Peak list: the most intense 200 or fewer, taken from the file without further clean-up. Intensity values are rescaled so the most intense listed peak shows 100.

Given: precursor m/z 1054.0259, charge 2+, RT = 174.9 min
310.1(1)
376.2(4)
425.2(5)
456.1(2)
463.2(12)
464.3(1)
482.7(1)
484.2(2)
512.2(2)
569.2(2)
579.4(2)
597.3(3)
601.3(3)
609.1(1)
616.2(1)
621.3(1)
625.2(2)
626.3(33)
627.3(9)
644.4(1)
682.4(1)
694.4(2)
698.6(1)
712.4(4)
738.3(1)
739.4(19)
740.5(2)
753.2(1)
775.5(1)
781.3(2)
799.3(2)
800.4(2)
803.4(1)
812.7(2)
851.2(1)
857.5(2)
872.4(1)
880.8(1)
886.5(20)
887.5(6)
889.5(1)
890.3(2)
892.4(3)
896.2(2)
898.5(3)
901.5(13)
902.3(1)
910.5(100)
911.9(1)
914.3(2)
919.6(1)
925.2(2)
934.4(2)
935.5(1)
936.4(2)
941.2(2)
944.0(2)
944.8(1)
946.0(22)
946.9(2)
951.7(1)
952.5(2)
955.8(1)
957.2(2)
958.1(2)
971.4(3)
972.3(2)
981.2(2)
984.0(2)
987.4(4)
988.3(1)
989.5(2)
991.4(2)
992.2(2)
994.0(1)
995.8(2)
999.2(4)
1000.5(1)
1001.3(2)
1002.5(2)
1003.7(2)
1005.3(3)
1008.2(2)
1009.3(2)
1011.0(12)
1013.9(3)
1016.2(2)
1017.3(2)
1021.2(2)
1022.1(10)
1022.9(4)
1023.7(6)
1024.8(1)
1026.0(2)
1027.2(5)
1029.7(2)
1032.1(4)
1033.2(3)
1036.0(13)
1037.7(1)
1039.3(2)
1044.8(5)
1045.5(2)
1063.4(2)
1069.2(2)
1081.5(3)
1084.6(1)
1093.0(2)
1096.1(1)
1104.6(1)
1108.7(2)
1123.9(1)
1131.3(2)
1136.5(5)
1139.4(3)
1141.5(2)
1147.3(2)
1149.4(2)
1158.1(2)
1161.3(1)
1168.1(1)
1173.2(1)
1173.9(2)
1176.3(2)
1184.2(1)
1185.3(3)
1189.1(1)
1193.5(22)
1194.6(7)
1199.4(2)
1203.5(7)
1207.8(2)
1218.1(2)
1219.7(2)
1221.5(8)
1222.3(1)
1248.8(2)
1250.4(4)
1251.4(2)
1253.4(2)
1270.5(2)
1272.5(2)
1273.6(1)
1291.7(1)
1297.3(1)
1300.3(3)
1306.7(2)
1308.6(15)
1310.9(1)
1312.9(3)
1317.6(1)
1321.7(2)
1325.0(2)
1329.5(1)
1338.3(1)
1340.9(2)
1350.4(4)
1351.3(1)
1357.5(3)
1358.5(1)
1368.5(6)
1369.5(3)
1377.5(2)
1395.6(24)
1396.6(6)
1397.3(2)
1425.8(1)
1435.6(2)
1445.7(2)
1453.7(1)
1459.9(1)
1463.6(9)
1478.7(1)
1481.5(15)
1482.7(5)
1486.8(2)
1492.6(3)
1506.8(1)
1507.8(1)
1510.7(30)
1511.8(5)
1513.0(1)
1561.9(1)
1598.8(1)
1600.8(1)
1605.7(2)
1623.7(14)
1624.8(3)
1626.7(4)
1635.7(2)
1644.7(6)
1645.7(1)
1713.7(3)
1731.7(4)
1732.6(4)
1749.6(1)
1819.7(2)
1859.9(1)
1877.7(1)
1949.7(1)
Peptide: DTAPVLDSDGSYFIYSK(tmt)
Chance of being right: 0.99
Modified residues: a TMT 6/10/11-plex tag on K17 | Chemical formula: C93[13C]4H144N19[15N]O32 | Calculated mass: 2106.0360 Da | Mass error: +0.6 ppm | Cleavages seen: 13 of 16 | Neutral mass: 2106.037 Da
What each peak is: 376.2 y1; 463.2 y2; 464.3 y2 M+1; 484.2 b5; 579.4 b6-H2O; 626.3 y3; 627.3 y3 M+1; 739.4 y4; 740.5 y4 M+1; 781.3 b8-H2O; 886.5 y5; 887.5 y5 M+1; 901.5 y14-H2O(2+); 910.5 y14(2+); 914.3 b9; 946.0 y15(2+); 971.4 b10; 972.3 b10 M+1; 1136.5 y7; 1193.5 y8; 1194.6 y8 M+1; 1203.5 b12-H2O; 1221.5 b12; 1222.3 b12 M+1; 1308.6 y9; 1368.5 b13; 1369.5 b13 M+1; 1395.6 y10; 1396.6 y10 M+1; 1463.6 b14-H2O; 1481.5 b14; 1482.7 b14 M+1; 1492.6 y11-H2O; 1510.7 y11; 1511.8 y11 M+1; 1623.7 y12; 1624.8 y12 M+1; 1626.7 b15-H2O; 1644.7 b15; 1645.7 b15 M+1; 1713.7 b16-H2O; 1731.7 b16; 1732.6 b16 M+1

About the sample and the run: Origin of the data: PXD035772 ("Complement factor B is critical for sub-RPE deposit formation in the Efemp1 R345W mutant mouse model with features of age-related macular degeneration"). Sample source (organism): Mus musculus. Enzyme used for proteolysis: trypsin. Fragmentation by CID; spectra measured on Orbitrap Fusion Lumos. Low-resolution MS/MS; allow 0.5 m/z on fragment masses.